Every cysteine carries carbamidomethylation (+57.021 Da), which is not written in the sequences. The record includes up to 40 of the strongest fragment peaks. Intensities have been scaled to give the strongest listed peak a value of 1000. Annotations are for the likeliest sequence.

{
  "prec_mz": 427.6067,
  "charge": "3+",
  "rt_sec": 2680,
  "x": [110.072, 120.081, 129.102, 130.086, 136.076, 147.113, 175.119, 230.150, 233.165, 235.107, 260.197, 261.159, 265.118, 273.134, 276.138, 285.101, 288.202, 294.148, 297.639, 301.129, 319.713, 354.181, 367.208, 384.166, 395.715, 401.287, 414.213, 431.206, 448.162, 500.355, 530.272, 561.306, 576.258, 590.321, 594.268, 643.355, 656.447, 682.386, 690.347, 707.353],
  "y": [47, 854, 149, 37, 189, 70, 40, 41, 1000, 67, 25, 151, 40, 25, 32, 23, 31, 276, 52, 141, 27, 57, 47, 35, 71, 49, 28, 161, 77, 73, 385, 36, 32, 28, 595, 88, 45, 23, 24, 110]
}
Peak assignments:
y1 175.119
b5-NH3 2+ 261.159
y2 288.202
y3 401.287
y4 500.355
y6 656.447
b7 682.386
Putative peptide: VKVNPSGVVILR
Est. probability: 90%
Modifications: none | Precursor mass error: +0.5 ppm | Share of listed intensity explained: 8% | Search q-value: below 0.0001 | Protein match: Alpha-galactosidase (100117222, A0A7M7LJT6) | Position in protein: 396-407 | Precursor neutral mass: 1279.798 Da

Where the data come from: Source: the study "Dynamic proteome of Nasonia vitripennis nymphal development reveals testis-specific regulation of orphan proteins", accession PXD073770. In terms of species, the sample is from Nasonia vitripennis. The enzyme used for digestion was trypsin. Recorded on Q Exactive HF.